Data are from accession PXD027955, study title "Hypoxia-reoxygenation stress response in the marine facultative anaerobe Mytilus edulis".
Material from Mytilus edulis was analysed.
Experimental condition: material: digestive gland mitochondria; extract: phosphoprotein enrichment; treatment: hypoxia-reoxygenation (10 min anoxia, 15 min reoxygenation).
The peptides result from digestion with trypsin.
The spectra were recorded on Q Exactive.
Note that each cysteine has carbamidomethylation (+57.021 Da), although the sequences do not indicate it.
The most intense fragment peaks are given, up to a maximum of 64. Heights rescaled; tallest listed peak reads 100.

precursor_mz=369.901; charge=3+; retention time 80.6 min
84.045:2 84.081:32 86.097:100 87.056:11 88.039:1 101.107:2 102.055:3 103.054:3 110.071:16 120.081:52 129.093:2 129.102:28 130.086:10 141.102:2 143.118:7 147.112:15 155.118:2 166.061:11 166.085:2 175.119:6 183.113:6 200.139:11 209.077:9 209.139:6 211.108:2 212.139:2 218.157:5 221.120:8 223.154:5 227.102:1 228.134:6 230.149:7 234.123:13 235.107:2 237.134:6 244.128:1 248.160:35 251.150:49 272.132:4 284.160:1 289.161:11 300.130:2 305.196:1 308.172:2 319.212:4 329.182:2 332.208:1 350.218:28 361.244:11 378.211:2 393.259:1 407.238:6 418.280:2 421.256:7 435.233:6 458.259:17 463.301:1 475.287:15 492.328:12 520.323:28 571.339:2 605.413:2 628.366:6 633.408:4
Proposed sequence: LHVLGLNITK, very strong
Share of listed intensity explained: 72%
Fragment assignments: 84.081 = imm. K-NH3; 86.097 = imm. L/I; 87.056 = imm. N; 101.107 = imm. K; 110.071 = imm. H; 129.102 = y1-H2O; 130.086 = y1-NH3; 147.112 = y1; 200.139 = int LN-CO; 209.139 = int HV-CO; 223.154 = a2; 228.134 = int LN; 230.149 = y2-H2O; 237.134 = int HV; 248.160 = y2; 251.150 = b2; 329.182 = int NIT; 332.208 = b3-H2O; 350.218 = b3; 361.244 = y3; 407.238 = int HVLG; 458.259 = y4-NH3; 463.301 = b4; 475.287 = y4; 492.328 = a5; 520.323 = b5; 571.339 = y5-NH3; 605.413 = a6; 628.366 = y6-NH3; 633.408 = b6